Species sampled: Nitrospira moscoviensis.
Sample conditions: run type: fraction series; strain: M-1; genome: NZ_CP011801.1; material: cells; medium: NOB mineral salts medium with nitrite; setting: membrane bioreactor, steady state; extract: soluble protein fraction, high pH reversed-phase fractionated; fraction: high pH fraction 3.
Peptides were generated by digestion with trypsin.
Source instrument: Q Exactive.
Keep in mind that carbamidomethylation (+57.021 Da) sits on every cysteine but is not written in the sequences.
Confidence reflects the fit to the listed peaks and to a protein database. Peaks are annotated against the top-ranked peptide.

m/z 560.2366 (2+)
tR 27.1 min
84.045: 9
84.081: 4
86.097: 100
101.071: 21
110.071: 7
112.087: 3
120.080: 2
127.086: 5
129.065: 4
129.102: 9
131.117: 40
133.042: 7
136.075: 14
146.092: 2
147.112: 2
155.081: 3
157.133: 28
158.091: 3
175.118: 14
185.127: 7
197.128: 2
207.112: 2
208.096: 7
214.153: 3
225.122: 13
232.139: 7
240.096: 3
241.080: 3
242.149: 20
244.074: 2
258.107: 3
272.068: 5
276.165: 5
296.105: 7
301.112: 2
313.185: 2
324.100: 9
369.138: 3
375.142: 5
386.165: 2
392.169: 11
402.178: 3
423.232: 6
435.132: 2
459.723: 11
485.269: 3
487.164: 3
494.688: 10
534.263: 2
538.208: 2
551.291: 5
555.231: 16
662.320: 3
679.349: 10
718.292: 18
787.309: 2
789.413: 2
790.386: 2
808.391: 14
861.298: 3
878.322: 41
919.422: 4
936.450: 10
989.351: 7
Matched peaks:
175.12: y1 +R
232.14: y2 +G
392.17: y3 +C
555.23: y4 +Y
718.29: y5 +Y
878.32: y6 +C
242.15: b2 +LQ
402.18: b3 +C
158.09: y1-NH3
375.14: y3-NH3
538.21: y4-NH3
861.30: y6-NH3
989.35: y7-NH3
225.12: b2-NH3
214.15: a2
296.11: internal CY-CO
324.10: internal CY
487.16: internal CYY
84.05: immonium Q-NH3
86.10: immonium L/I
101.07: immonium Q
112.09: immonium R-NH3
133.04: immonium C(cam)
136.08: immonium Y
Match: LQCYYCGR (confidence 99%)
Calculated mass: 1118.4637 Da | Share of listed intensity explained: 59% | Species: Nitrospira moscoviensis | Observed mass: 1118.459 Da | Stretches of unproven order: L1-Q2